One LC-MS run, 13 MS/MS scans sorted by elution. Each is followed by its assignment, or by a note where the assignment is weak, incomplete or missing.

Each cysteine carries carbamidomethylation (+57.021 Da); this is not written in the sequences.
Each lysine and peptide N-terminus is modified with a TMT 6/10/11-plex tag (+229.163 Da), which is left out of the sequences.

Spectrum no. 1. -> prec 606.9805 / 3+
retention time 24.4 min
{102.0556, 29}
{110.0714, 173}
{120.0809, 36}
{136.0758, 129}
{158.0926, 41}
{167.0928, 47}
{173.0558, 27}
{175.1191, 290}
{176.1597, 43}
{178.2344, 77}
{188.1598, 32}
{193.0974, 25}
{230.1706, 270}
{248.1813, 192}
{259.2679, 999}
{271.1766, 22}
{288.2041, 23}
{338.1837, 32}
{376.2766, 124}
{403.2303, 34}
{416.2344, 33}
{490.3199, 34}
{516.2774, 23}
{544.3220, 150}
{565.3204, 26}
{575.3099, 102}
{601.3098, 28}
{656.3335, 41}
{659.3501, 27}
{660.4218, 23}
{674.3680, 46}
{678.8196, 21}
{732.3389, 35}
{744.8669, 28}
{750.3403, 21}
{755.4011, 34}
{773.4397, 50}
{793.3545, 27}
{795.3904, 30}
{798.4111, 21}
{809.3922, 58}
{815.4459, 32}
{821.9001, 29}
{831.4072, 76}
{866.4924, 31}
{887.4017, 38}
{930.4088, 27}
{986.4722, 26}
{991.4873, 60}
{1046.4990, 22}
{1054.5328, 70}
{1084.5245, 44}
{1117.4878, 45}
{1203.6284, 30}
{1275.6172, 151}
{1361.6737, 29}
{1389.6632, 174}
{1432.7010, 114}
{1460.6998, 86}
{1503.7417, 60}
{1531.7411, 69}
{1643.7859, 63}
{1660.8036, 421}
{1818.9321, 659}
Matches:
#1 TNQTVVHEDNAAIR, carrying a sodium ion in place of a proton (+21.982 Da) at an undetermined site (confidence 90%)
Precursor neutral mass: 1817.920 Da
Interpreted peaks: 1818.9321 = precursor, 175.1191 = y1, 230.1706 = cleaved tag, 1389.6632 = b10, 110.0714 = immonium H, 1275.6172 = b9, 544.3220 = y5, 1432.7010 = a11, 1460.6998 = b11, 1531.7411 = b12, 1503.7417 = a12, 773.4397 = b5, 674.3680 = b4, 158.0926 = y1-NH3, 1361.6737 = a10, 744.8669 = y13++, 601.3098 = precursor-NH3+++, 659.3501 = y6, 930.4088 = y8-NH3, 793.3545 = y7-NH3, 288.2041 = y2, 271.1766 = y2-NH3, 1046.4990 = y9

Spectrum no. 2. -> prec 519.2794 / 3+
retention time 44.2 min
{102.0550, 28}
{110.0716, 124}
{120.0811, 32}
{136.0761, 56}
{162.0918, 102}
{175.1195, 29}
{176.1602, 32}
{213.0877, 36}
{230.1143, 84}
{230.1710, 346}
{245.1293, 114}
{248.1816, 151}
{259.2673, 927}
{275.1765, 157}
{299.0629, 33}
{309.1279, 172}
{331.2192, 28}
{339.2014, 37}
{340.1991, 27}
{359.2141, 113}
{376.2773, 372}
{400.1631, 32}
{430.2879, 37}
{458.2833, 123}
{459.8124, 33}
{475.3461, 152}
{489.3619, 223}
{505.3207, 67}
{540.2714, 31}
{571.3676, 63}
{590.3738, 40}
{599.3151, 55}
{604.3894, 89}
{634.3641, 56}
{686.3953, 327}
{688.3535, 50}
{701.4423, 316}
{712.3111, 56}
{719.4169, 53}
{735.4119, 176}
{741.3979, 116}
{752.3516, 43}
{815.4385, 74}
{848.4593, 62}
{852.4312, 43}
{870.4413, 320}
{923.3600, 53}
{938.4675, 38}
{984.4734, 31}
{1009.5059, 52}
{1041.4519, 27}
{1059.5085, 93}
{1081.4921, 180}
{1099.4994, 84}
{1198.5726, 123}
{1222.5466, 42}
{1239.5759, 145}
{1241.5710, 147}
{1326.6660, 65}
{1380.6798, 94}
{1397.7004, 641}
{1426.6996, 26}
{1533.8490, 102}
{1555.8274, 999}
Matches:
#1 EVIDEEDVK plus a sodium ion in place of a proton (+21.982 Da), site not determined (confidence 90%)
Precursor neutral mass: 1554.816 Da
Interpreted peaks: 1555.8274 = precursor, 376.2773 = y1, 230.1710 = cleaved tag, 686.3953 = b4, 870.4413 = y5, 1081.4921 = b7, 475.3461 = y2, 458.2833 = b2, 741.3979 = y4, 359.2141 = b1, 815.4385 = b5, 571.3676 = b3, 599.3151 = y8++, 852.4312 = y5-H2O, 590.3738 = y3, 430.2879 = a2, 102.0550 = immonium E, 331.2192 = a1

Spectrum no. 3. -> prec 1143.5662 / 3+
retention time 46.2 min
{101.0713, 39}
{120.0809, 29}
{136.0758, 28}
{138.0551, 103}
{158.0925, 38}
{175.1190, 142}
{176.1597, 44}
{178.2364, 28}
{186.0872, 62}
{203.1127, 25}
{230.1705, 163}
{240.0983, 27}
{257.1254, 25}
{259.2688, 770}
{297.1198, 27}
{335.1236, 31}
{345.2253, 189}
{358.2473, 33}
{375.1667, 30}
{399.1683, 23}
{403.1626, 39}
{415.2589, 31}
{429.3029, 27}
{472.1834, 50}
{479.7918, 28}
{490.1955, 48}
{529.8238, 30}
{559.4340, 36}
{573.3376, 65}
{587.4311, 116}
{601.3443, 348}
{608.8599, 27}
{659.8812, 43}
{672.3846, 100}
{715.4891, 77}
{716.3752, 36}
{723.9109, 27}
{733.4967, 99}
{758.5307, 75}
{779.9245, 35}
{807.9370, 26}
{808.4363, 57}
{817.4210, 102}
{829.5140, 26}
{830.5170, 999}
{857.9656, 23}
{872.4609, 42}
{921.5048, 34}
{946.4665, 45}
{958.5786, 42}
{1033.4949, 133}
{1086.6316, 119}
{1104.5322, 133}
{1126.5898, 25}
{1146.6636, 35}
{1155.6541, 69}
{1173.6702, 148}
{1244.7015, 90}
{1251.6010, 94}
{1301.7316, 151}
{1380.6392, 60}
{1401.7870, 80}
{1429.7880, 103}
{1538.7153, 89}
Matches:
#1 KQN[Deamidated]QQSAGQQGQFGTEFASETDAQQVR at M+1 (confidence 45%)
#2 KQN[Deamidated]QQSAGQQ[Deamidated]GQFGTEFASETDAQQVR (confidence 30%)
#3 KQN[Deamidated]QQSAGQQGQ[Deamidated]FGTEFASETDAQQVR (confidence 10%)
Precursor neutral mass: 3427.677 Da (M+1 peak)
Interpreted peaks, taking the likeliest candidate: 830.5170 = b3, 601.3443 = y5, 230.1705 = cleaved tag, 1301.7316 = b8, 1173.6702 = b6, 175.1190 = y1, 1033.4949 = y9, 1104.5322 = y10, 1086.6316 = b5, 587.4311 = b1, 1429.7880 = b9, 817.4210 = y7, 1251.6010 = y11, 1244.7015 = b7, 1538.7153 = y14, 1401.7870 = a9, 715.4891 = b2, 1155.6541 = b6-H2O, 186.0872 = internal GQ, 1380.6392 = y12, 808.4363 = b11++ 13C, 946.4665 = y8, 958.5786 = b4, 101.0713 = immonium Q, 158.0925 = y1-NH3, 559.4340 = a1, 716.3752 = y6, 358.2473 = b2++, 120.0809 = immonium F, 479.7918 = b4++, 807.9370 = b11++, 257.1254 = internal QQ

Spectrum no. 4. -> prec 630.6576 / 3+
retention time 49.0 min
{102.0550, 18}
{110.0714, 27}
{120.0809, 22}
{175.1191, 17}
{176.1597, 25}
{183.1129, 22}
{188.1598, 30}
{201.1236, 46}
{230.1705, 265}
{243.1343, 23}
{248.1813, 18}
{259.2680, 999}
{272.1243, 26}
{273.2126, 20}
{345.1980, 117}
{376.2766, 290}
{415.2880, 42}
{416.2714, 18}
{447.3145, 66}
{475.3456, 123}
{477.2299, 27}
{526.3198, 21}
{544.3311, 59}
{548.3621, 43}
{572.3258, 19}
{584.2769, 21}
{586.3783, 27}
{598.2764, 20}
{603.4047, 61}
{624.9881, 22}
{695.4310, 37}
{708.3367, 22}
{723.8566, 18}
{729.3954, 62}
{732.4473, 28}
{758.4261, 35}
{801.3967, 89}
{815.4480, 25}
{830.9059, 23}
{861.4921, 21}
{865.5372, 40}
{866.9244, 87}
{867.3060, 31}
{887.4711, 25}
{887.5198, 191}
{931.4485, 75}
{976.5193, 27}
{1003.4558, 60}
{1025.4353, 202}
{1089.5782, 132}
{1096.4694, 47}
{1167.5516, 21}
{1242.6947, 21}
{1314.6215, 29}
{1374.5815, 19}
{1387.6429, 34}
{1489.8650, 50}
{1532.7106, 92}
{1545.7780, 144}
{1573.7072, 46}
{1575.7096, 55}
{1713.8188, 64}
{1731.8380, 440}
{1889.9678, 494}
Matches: unknown
Precursor neutral mass: 1888.951 Da

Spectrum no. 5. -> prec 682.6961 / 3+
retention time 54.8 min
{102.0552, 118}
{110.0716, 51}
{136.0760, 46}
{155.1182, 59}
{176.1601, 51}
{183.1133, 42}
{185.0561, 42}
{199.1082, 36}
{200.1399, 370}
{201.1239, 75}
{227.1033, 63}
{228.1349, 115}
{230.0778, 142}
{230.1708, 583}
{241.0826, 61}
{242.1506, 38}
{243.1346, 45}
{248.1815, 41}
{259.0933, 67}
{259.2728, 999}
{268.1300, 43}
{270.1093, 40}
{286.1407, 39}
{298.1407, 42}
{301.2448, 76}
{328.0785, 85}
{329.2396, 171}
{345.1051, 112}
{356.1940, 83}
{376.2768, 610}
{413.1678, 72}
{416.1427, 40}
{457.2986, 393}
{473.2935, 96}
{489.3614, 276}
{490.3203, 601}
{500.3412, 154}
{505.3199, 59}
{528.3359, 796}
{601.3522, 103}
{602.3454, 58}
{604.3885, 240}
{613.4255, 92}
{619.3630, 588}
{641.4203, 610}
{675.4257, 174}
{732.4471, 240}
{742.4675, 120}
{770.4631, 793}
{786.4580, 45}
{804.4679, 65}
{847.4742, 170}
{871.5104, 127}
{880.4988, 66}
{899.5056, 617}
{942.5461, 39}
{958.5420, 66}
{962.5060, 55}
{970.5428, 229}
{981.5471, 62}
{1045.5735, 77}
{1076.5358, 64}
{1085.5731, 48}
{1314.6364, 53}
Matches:
#1 VQALEEANN[Deamidated]DLENK (confidence 60%)
#2 VQALEEAN[Deamidated]NDLENK (confidence 35%)
The doubt is over which residue is modified.
Precursor neutral mass: 2045.066 Da
Interpreted peaks, taking the likeliest candidate: 528.3359 = b3, 770.4631 = b5, 899.5056 = b6, 641.4203 = b4, 376.2768 = y1, 490.3203 = y2, 619.3630 = y3, 230.1708 = cleaved tag, 457.2986 = b2, 732.4471 = y4, 970.5428 = b7, 329.2396 = b1, 847.4742 = y5, 500.3412 = a3, 230.0778 = internal NN[Deamidated], 871.5104 = a6, 742.4675 = a5, 102.0552 = immonium E, 345.1051 = internal NN[Deamidated]D, 601.3522 = y3-H2O, 473.2935 = y2-NH3, 613.4255 = a4, 301.2448 = a1, 259.0933 = internal EE, 1076.5358 = y7, 241.0826 = internal EE-H2O, 962.5060 = y6, 1314.6364 = b10, 243.1346 = internal LE, 416.1427 = internal ANN[Deamidated]D, 942.5461 = a7

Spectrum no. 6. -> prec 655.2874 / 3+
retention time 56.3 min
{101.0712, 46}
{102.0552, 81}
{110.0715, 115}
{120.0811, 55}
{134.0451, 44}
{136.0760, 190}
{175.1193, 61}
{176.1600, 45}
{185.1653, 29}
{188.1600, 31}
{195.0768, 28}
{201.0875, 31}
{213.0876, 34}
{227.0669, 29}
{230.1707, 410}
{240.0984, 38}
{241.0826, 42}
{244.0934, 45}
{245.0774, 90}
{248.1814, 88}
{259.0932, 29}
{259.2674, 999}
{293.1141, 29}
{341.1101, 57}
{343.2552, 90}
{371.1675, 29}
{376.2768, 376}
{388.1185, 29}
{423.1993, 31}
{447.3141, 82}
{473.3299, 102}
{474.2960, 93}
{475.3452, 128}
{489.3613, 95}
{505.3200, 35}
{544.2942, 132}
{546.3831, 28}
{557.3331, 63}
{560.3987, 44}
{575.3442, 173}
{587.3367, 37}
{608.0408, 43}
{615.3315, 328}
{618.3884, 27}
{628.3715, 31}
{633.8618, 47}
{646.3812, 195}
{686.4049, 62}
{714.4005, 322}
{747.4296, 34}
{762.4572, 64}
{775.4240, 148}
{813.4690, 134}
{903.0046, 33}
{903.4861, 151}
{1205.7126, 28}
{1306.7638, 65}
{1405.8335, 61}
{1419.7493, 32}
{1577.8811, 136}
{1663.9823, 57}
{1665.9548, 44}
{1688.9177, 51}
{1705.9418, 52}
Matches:
#1 LMTAEQYEEM[Oxidation]TQED at M+1 (confidence 98%)
Precursor neutral mass: 1962.840 Da (M+1 peak); Residues the ladder does not order: Y7-E13
Interpreted peaks: 230.1707 = cleaved tag, 646.3812 = b4, 136.0760 = immonium Y, 575.3442 = b3, 903.4861 = b6, 775.4240 = b5, 474.2960 = b2, 245.0774 = y2-H2O, 343.2552 = b1, 102.0552 = immonium E, 557.3331 = b3-H2O, 101.0712 = immonium Q, 134.0451 = y1, 747.4296 = a5, 628.3715 = b4-H2O, 618.3884 = a4

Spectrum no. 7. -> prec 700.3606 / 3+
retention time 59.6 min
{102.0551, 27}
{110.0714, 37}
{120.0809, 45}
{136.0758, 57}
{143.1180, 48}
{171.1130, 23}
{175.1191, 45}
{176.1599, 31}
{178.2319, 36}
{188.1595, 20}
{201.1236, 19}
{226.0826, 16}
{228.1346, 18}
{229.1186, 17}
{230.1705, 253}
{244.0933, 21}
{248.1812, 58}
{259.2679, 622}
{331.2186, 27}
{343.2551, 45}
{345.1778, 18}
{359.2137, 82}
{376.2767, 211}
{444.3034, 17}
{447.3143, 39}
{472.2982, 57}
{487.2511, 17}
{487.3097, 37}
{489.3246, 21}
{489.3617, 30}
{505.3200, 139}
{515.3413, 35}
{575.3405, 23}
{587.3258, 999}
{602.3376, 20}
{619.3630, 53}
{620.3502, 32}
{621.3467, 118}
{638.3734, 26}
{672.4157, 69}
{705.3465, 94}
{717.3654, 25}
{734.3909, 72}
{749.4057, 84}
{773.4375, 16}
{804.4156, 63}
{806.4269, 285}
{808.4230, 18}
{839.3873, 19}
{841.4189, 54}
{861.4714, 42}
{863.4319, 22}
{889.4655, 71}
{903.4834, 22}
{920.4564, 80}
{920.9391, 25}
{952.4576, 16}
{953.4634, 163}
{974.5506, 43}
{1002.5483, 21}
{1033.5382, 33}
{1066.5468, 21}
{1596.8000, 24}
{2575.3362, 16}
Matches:
#1 LYN[Deamidated]QGM[Oxidation]ILGEN[Deamidated]NEK (confidence 65%)
#2 LYN[Deamidated]QGM[Oxidation]ILGENN[Deamidated]EK (confidence 30%)
The doubt is over which residue is modified.
Precursor neutral mass: 2098.060 Da
Interpreted peaks, taking the likeliest candidate: 806.4269 = b5, 230.1705 = cleaved tag, 376.2767 = y1, 953.4634 = b6, 505.3200 = y2, 621.3467 = b3, 749.4057 = b4, 920.4564 = y6, 734.3909 = y4, 889.4655 = b6-CH4SO, 136.0758 = immonium Y, 619.3630 = y3, 343.2551 = b1, 487.3097 = y2-H2O, 1033.5382 = y7, 102.0551 = immonium E, 717.3654 = y4-NH3, 863.4319 = y5, 1066.5468 = b7, 1002.5483 = b7-CH4SO, 602.3376 = y3-NH3

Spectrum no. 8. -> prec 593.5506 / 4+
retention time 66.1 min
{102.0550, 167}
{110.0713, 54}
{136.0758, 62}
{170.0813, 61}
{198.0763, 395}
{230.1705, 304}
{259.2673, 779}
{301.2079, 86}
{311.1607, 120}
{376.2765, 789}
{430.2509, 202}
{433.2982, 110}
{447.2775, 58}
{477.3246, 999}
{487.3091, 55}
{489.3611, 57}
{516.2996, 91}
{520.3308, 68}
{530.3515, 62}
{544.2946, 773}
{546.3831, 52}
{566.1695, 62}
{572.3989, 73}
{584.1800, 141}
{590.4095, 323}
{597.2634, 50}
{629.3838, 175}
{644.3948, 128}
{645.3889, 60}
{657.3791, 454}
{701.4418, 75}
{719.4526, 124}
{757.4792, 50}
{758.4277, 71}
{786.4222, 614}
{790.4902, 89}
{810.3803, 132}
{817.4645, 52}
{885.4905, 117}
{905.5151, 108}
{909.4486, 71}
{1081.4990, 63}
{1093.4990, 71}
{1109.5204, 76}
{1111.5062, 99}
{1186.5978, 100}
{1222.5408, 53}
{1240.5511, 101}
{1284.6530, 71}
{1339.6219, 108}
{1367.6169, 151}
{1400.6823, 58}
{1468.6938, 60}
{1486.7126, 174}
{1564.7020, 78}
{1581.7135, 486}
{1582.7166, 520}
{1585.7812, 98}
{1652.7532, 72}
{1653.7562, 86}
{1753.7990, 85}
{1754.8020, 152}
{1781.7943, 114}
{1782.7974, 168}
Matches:
#1 AENLEVSDEEVDAELTK with a sodium ion in place of a proton (+21.982 Da); the site is not settled (confidence 90%)
Precursor neutral mass: 2370.173 Da
Interpreted peaks: 477.3246 = y2, 376.2765 = y1, 544.2946 = b3, 786.4222 = b5, 1582.7166 = b12 13C, 1581.7135 = b12, 657.3791 = b4, 590.4095 = y3, 230.1705 = cleaved tag, 430.2509 = b2, 629.3838 = a4, 1486.7126 = y11, 1782.7974 = b14 13C, 102.0550 = immonium E, 1754.8020 = a14 13C, 1367.6169 = b10, 719.4526 = y4, 885.4905 = b6, 1781.7943 = b14, 905.5151 = y6, 1339.6219 = a10, 1585.7812 = y12, 516.2996 = a3, 790.4902 = y5, 1653.7562 = b13 13C, 301.2079 = b1, 1753.7990 = a14, 701.4418 = y4-H2O, 572.3989 = y3-H2O, 1652.7532 = b13, 758.4277 = a5, 1284.6530 = y9, 1468.6938 = y11-H2O

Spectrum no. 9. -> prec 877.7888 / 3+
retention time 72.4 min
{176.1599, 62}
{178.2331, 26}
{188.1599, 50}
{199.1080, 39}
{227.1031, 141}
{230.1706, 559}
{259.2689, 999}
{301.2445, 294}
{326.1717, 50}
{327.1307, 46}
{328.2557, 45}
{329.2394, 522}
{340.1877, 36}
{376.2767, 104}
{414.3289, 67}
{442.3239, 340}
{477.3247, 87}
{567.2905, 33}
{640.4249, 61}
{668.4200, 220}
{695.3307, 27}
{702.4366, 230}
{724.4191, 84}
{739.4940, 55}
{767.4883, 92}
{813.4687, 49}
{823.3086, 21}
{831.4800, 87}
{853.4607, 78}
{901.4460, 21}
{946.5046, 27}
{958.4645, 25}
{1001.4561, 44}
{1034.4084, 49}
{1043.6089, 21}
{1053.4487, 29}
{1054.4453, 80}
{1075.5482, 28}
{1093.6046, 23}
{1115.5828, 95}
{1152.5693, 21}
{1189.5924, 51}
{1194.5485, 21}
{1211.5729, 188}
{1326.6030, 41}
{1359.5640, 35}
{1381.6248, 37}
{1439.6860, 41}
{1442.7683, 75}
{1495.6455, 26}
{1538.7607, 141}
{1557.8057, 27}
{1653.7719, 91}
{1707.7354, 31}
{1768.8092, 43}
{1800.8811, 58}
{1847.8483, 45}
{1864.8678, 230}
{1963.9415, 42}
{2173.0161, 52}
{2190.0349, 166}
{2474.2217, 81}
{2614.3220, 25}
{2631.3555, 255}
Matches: no confident match
Precursor neutral mass: 2630.345 Da

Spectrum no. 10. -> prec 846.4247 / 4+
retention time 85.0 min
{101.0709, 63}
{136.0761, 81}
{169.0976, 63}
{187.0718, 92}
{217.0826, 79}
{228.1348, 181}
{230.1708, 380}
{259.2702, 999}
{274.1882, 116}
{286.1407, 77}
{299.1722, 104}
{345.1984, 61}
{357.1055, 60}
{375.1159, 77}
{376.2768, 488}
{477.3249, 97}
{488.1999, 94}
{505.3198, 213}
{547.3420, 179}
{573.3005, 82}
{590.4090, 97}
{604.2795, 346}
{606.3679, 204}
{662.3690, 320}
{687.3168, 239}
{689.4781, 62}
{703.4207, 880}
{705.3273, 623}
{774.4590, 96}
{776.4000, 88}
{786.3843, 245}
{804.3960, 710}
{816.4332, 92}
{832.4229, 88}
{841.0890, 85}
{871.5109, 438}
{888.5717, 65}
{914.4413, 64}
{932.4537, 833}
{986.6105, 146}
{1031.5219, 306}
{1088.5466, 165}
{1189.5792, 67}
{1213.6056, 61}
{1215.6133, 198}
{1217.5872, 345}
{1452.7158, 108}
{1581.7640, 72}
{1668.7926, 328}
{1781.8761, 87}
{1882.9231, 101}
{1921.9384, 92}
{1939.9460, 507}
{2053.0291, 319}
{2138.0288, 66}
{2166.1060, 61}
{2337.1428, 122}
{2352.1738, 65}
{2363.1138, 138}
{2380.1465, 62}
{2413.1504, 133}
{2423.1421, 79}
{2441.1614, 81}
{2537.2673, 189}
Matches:
#1 DSGDTVQVGEIIGTISEGAGESSAPAPTEK with a sodium ion in place of a proton (+21.982 Da); the site is not settled (confidence 90%)
Precursor neutral mass: 3381.670 Da
Interpreted peaks: 703.4207 = y4, 932.4537 = b7, 804.3960 = b6, 705.3273 = b5, 1939.9460 = y18, 376.2768 = y1, 871.5109 = y6, 230.1708 = cleaved tag, 604.2795 = b4, 1217.5872 = b10, 1668.7926 = y15, 2053.0291 = y19, 1031.5219 = b8, 786.3843 = b6-H2O, 687.3168 = b5-H2O, 505.3198 = y2, 606.3679 = y3, 228.1348 = internal VQ, 1088.5466 = b9, 2413.1504 = a23, 1882.9231 = y17, 774.4590 = y5, 1921.9384 = y18-H2O, 187.0718 = internal GE, 776.4000 = a6, 1781.8761 = y16, 2441.1614 = b23, 2423.1421 = b23-H2O, 217.0826 = internal DT, 286.1407 = internal VGE, 1581.7640 = y14, 2352.1738 = y22, 914.4413 = b7-H2O, 101.0709 = immonium Q, 169.0976 = internal AP, 345.1984 = b1, 2166.1060 = y20

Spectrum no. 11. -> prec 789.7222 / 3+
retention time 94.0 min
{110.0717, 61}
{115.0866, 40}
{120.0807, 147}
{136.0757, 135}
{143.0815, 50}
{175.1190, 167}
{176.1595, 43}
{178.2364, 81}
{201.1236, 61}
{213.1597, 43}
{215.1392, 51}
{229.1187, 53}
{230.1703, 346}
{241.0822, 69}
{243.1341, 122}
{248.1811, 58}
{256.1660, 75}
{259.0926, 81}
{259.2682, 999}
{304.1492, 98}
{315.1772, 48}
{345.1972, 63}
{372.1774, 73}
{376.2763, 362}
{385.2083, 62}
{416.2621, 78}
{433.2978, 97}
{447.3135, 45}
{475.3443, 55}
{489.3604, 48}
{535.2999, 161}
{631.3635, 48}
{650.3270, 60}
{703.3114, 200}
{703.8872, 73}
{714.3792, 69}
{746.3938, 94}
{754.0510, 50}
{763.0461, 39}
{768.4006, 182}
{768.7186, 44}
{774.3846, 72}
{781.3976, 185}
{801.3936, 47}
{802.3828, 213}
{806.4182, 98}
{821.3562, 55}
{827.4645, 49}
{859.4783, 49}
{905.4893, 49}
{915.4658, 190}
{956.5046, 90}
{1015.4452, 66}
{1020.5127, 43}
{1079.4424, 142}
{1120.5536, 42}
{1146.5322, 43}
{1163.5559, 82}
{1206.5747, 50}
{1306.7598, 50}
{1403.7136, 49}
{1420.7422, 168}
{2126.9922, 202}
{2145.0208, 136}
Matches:
#1 N[Deamidated]DENVLVFGEDVGVN[Deamidated]GGVFR (confidence 95%)
Error: -6.1 ppm; Precursor neutral mass: 2366.145 Da; Residues the ladder does not order: D2-N4, V7-F8, G9-E10, G13-V14, G16-F19
Interpreted peaks: 230.1703 = cleaved tag, 802.3828 = b5, 703.3114 = b4, 915.4658 = b6, 175.1190 = y1, 535.2999 = y5, 120.0807 = immonium F, 806.4182 = y8, 256.1660 = internal VGV, 774.3846 = a5, 345.1972 = b1, 650.3270 = y6, 1206.5747 = y12, 905.4893 = y9, 1020.5127 = y10

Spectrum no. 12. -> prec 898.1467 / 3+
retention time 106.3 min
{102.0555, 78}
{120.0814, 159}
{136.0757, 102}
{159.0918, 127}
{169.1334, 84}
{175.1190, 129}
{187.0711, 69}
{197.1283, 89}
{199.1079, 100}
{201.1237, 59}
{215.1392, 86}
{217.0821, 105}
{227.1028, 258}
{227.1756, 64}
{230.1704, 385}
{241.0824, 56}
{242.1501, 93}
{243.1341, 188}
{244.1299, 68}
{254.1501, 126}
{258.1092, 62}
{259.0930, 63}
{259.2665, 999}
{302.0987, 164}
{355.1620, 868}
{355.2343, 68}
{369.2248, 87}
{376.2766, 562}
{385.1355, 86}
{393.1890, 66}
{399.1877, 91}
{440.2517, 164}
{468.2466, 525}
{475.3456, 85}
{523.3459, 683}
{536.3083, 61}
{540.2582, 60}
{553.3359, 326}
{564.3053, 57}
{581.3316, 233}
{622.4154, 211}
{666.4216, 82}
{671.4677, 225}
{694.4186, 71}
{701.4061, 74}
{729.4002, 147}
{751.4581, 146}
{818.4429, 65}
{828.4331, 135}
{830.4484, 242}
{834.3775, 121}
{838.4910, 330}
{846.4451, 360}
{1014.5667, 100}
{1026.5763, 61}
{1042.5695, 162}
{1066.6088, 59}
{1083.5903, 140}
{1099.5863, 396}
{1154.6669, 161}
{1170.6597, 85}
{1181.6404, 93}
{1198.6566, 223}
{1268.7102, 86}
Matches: unknown
Precursor neutral mass: 2691.418 Da

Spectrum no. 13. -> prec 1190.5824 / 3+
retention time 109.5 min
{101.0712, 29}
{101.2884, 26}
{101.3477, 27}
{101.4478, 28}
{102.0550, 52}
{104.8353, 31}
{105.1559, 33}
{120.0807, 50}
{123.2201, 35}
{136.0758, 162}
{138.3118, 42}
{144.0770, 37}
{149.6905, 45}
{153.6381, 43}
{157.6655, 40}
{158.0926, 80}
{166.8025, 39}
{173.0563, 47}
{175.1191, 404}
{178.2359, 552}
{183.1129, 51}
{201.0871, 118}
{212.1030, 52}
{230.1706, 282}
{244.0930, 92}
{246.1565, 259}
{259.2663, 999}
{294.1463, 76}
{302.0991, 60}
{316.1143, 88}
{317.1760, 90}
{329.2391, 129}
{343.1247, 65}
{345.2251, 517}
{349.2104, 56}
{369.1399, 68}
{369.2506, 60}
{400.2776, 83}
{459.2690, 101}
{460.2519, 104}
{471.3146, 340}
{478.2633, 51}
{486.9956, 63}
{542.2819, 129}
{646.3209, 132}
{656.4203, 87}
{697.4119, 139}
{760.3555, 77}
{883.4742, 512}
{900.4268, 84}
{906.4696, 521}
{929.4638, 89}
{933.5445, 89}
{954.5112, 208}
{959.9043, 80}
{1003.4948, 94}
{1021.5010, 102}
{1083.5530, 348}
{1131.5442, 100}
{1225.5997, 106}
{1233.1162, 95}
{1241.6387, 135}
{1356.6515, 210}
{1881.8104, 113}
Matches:
#1 VAAPEADAELIDLDQAIEEGAEESLNADVN[Deamidated]AR at M+1 (confidence 85%)
Precursor neutral mass: 3568.725 Da (M+1 peak); Residues the ladder does not order: P4-E5, A6-D7, L10-L25, A27-D28, V29-N30
Interpreted peaks: 883.4742 = b7, 175.1191 = y1, 1083.5530 = b9, 471.3146 = b3, 230.1706 = cleaved tag, 246.1565 = y2, 954.5112 = b8, 697.4119 = b5, 646.3209 = y6, 329.2391 = b1, 460.2519 = y4, 316.1143 = internal EAD, 400.2776 = b2, 158.0926 = y1-NH3, 760.3555 = y7, 102.0550 = immonium E, 101.0712 = immonium Q

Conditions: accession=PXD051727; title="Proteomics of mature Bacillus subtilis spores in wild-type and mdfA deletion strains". The sample is from Bacillus subtilis PY79. Cleavage enzyme: trypsin. MS instrument: Orbitrap Fusion.